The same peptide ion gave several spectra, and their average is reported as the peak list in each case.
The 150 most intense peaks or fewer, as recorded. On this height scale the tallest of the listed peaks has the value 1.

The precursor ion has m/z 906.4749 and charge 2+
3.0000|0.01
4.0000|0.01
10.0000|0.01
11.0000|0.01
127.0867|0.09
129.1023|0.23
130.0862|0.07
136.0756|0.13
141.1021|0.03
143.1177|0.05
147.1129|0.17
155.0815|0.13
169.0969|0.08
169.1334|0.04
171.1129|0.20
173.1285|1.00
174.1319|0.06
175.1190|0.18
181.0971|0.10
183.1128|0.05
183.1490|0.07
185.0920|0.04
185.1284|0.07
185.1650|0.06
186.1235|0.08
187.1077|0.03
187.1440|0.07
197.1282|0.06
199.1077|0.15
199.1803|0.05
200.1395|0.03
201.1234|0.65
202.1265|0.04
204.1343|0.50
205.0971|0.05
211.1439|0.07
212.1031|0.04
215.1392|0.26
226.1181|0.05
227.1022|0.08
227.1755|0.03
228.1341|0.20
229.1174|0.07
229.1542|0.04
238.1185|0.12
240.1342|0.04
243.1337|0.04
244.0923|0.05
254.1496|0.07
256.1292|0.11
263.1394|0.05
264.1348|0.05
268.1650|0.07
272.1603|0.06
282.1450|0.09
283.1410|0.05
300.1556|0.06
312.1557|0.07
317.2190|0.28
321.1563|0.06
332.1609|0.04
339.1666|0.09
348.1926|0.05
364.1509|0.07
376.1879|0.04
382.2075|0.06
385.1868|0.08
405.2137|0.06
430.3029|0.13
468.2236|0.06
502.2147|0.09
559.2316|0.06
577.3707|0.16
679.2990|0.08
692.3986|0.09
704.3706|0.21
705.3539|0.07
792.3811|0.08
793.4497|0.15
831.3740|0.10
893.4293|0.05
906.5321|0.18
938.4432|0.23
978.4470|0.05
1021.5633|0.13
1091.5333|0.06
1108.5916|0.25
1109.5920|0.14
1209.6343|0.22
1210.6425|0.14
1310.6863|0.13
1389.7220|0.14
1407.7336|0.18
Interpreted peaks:
147.1129	y1
204.1343	y2
317.2190	y3
430.3029	y4
577.3707	y5
692.3986	y6
793.4497	y7
1021.5633	y9
1108.5916	y10
1209.6343	y11
1310.6863	y12
1407.7336	y13
201.1234	b2
348.1926	b3
405.2137	b4
129.1023	y1-H2O
130.0862	y1-NH3
186.1235	y2-H2O
187.1077	y2-NH3
1389.7220	y13-H2O
183.1128	b2-H2O
173.1285	a2
127.0867	internal-GP-CO
143.1177	internal-IG-CO
155.0815	internal-GP
171.1129	internal-IG
181.0971	internal-PT-H2O
187.1440	internal-LT-CO
197.1282	internal-LT-H2O
199.1077	internal-PT
199.1803	internal-LI-CO
205.0971	internal-FG
215.1392	internal-LT
227.1755	internal-LI
229.1174	internal-DL
238.1185	internal-GPT-H2O
256.1292	internal-GPT
282.1450	internal-PTT-H2O
300.1556	internal-PTT
364.1509	internal-TDF
376.1879	internal-DFL
502.2147	internal-PTTSD
174.1319	a2 iso1
202.1265	b2 iso1
1109.5920	y10 iso1
1210.6425	y11 iso1
Best match: TVFGPTTSDLTDFLIGK
Probability: 0.99
Formula: C83H130N18O27
Explained intensity: 68%

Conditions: Sample organism: Escherichia coli. Ions fragmented via HCD.